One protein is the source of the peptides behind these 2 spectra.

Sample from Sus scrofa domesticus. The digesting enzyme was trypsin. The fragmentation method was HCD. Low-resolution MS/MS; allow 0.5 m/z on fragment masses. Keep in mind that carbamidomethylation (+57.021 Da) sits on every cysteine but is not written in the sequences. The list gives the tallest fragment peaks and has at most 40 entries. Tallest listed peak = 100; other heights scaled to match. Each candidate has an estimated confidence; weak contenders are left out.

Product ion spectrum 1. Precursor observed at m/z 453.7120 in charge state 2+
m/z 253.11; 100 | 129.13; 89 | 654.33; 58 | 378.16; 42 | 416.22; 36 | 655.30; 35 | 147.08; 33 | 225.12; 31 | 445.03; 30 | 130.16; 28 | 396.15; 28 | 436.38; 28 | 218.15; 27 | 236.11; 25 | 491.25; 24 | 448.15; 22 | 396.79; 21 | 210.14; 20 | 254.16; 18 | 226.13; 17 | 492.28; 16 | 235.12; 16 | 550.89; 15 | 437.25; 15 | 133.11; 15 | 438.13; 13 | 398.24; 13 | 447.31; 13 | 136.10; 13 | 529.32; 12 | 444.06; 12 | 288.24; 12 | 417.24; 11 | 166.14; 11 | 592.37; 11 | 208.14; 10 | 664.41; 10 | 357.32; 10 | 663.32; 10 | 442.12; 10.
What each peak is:
y1 +K	147.08
y2 +A	218.15
y3 +C	378.16
y4 +I	491.25
y5 +Y	654.33
y6^2 +H	396.15
b2 +DH	253.11
b3 +Y	416.22
b4 +I	529.32
y1-H2O	129.13
b2-H2O	235.12
a2	225.12
prec-H2O^2	445.03
imm(Y)	136.10
b3 13C	417.24
Best candidate: DHYICAK (confidence 99%)

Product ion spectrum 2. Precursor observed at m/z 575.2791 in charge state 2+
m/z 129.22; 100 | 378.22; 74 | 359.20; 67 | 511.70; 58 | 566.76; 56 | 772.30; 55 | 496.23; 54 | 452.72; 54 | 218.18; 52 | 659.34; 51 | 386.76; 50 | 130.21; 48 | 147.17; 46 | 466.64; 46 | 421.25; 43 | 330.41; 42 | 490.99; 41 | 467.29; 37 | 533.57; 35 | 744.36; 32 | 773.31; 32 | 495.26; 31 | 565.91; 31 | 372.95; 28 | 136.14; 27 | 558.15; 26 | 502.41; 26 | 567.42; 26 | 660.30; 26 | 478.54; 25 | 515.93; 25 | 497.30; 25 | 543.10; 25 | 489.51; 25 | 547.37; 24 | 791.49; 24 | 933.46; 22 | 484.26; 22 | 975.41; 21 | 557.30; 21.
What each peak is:
y1 +K	147.17
y2 +A	218.18
y3 +C	378.22
y6 +HYI	791.49
b3 +RSD	359.20
b4 +H	496.23
b5 +Y	659.34
b5^2	330.41
b6 +I	772.30
b6^2	386.76
b8^2 +CA	502.41
y8-H2O	975.41
a1 or y1-H2O	129.22
imm(Y)	136.14
b5 13C	660.30
b6 13C	773.31
Best candidate: RSDHYICAK (confidence 99%)

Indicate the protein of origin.
Beta-defensin 1 (DEFB1, Q6R953).

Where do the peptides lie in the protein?
RSDHYICAK (31-39), DHYICAK (33-39).

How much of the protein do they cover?
13% (9 of 69 residues).